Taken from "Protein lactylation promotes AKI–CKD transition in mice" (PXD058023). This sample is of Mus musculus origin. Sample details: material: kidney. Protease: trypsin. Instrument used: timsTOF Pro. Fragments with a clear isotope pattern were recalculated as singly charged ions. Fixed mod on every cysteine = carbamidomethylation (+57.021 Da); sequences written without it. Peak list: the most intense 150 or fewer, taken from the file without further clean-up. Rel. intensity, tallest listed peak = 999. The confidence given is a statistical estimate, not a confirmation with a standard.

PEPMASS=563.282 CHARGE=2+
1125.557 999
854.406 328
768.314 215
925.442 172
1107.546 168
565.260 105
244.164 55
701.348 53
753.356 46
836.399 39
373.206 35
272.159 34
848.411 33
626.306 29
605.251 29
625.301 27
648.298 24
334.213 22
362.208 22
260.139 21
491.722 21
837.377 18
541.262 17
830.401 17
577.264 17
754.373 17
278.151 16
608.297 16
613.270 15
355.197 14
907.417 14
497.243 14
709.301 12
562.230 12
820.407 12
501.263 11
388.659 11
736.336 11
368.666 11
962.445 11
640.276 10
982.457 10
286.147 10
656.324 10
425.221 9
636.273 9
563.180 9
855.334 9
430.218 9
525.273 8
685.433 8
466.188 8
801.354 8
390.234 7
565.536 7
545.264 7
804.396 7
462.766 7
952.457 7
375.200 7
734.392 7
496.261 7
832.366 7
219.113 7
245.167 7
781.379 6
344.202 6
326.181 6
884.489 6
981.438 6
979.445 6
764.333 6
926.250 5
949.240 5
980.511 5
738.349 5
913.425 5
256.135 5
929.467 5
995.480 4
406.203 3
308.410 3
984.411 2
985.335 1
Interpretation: K(lac)ATQEAFMK
Confidence: 90%
Mods: lactylation on K1 | Chemical formula: C49H80N12O16S | Calculated mass: 1124.5536 Da | Matched intensity: 65% | Protein: Fructose-bisphosphate aldolase B (Aldob, Q91Y97) | Protein positions: 322-330 | Species: Mus musculus | Neutral mass: 1124.549 Da
Peak identities: 244.164 a2, 245.167 a2+i, 260.139 y2-H2O, 272.159 b2, 278.151 y2, 355.197 b3-H2O, 368.666 y6-NH3(2+), 373.206 b3, 425.221 y3, 496.261 y4, 501.263 b4, 625.301 y5, 701.348 b6, 736.336 y6-NH3, 753.356 y6, 830.401 b7-H2O, 836.399 y7-H2O, 837.377 y7-NH3, 848.411 b7, 854.406 y7, 907.417 y8-H2O, 925.442 y8, 979.445 b8, 1125.557 p